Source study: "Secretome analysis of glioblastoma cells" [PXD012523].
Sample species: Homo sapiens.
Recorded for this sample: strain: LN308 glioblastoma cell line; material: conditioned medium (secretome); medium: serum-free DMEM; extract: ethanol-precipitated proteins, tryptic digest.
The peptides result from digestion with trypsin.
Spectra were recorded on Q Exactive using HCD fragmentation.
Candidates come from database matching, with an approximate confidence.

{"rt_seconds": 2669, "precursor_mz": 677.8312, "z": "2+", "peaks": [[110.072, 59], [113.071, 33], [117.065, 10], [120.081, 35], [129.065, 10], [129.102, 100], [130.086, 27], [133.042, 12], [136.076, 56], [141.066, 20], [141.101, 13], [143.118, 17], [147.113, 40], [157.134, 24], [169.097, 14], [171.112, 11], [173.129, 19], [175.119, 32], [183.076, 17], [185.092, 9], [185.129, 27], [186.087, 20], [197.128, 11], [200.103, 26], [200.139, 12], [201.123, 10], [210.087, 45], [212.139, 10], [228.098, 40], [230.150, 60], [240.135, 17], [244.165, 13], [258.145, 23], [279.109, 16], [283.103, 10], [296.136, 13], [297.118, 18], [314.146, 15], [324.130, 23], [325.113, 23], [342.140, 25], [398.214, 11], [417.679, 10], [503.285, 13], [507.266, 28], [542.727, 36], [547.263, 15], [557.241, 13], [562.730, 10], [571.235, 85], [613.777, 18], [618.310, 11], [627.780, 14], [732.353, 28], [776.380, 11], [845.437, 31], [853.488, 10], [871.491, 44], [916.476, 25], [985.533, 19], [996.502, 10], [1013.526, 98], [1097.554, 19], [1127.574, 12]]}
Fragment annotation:
ion	m/z
y1	147.113
y4	503.285
y5	618.310
y6	732.353
y7	845.437
y8	916.476
y9	1013.526
y9++	507.266
y10	1127.574
b1	141.066
b2	228.098
b3	342.140
y1-H2O	129.102
y1-NH3	130.086
y2-H2O	258.145
y9-NH3	996.502
b2-H2O	210.087
b3-H2O	324.130
b3-NH3	325.113
a1	113.071
a2	200.103
a3	314.146
Candidate peptides: {"(+26.02)-NSNPALNDNLEK": 0.85}
Modifications: an acetaldehyde adduct on the N-terminus; Theoretical neutral mass: 1353.6525 Da; Share of listed intensity explained: 44%; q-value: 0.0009; Protein's organism: Homo sapiens; Measured neutral mass: 1353.648 Da; Stretches of unproven order: N9-E11